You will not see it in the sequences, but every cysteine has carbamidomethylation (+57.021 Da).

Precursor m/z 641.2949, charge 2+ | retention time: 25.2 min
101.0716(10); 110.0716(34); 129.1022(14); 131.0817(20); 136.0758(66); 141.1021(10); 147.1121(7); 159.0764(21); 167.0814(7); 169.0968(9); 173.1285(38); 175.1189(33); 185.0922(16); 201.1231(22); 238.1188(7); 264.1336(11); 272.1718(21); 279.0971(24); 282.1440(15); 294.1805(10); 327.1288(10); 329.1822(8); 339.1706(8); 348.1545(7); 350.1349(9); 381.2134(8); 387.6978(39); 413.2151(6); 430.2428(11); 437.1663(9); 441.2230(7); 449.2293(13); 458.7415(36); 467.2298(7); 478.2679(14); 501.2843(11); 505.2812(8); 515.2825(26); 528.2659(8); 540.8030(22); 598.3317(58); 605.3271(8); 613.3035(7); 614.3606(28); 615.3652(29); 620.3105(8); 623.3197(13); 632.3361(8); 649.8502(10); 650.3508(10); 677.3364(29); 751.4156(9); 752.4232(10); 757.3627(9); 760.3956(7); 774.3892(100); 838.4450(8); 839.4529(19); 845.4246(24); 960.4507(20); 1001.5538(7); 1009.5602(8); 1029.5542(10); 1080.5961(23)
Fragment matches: 131.0817 a2, 136.0758 Y immonium, 159.0764 b2, 175.1189 y1, 339.1706 y6++, 350.1349 int(AYD), 387.6978 y7++, 437.1663 b4, 677.3364 y6, 757.3627 y7-NH3, 774.3892 y7, 845.4246 y8, 960.4507 y9
Candidates:
#1 SAYDAPPAYGNR - 99%
PTMs: none
Explained intensity: 34%
Cleavages seen: 6 of 11
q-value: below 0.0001
Source protein: non-specific serine/threonine protein kinase (FRAAL4415, Q0RHH0)
Residues: 332-343
Protein's organism: Frankia alni
Stretches of unproven order: S1-A2, P7-N11

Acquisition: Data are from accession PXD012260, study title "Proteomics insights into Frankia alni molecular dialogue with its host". The sample originates from Frankia alni ACN14a. Proteolytic enzyme: trypsin. Data acquired on Q Exactive.